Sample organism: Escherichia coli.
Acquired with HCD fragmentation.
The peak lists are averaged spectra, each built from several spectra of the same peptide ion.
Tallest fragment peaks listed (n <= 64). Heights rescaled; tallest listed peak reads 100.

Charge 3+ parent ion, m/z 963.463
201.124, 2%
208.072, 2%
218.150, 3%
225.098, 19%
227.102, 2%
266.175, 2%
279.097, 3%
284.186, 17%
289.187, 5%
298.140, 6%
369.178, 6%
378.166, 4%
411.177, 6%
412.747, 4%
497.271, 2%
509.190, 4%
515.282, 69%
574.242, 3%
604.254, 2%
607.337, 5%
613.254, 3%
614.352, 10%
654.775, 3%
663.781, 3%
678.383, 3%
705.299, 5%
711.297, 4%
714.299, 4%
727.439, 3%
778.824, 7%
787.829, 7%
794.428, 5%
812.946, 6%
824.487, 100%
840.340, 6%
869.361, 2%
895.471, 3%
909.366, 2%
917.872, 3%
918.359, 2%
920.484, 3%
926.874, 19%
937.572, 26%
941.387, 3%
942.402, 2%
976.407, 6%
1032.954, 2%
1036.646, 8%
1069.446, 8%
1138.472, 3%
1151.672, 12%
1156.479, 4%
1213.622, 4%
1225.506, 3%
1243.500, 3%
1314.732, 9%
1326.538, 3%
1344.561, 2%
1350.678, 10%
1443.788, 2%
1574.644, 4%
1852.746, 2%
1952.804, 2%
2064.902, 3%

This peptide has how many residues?
A total of 25 residues.

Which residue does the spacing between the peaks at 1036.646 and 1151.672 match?
The gap comes to 115.026. The residue that fits is aspartate (D), residue mass 115.027.

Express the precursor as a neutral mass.
2887.367 Da, i.e. (m/z − 1.00728) × 3.

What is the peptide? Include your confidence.
#1 SHWYHETQSSTTEYDVLPLVPEAAK - 0.99

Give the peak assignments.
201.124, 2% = y2-NH3
208.072, 2% = none
218.150, 3% = y2
225.098, 19% = b2
227.102, 2% = internal PE
266.175, 2% = none
279.097, 3% = internal YD
284.186, 17% = none
289.187, 5% = y3
298.140, 6% = internal PEA
369.178, 6% = internal PEAA
378.166, 4% = internal YDV
411.177, 6% = b3
412.747, 4% = y8^2
497.271, 2% = y5-H2O
509.190, 4% = internal TEYD
515.282, 69% = y5
574.242, 3% = b4
604.254, 2% = none
607.337, 5% = internal PLVPEA
613.254, 3% = b10-H2O^2
614.352, 10% = y6
654.775, 3% = none
663.781, 3% = b11-H2O^2
678.383, 3% = none
705.299, 5% = none
711.297, 4% = b5
714.299, 4% = b12-H2O^2
727.439, 3% = y7
778.824, 7% = b13-H2O^2
787.829, 7% = b13^2
794.428, 5% = none
812.946, 6% = none
824.487, 100% = y8
840.340, 6% = b6
869.361, 2% = b14^2
895.471, 3% = none
909.366, 2% = none
917.872, 3% = b15-H2O^2
918.359, 2% = b15-NH3^2
920.484, 3% = none
926.874, 19% = b15^2
937.572, 26% = y9
941.387, 3% = b7
942.402, 2% = b7+i
976.407, 6% = b16^2
1032.954, 2% = b17^2
1036.646, 8% = y10
1069.446, 8% = b8
1138.472, 3% = b9-H2O
1151.672, 12% = y11
1156.479, 4% = b9
1213.622, 4% = none
1225.506, 3% = b10-H2O
1243.500, 3% = b10
1314.732, 9% = y12
1326.538, 3% = b11-H2O
1344.561, 2% = b11
1350.678, 10% = none
1443.788, 2% = y13
1574.644, 4% = b13
1852.746, 2% = b15
1952.804, 2% = none
2064.902, 3% = b17

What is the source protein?
Uncharacterized protein YciW (yciW, P76035), residues 10 to 34.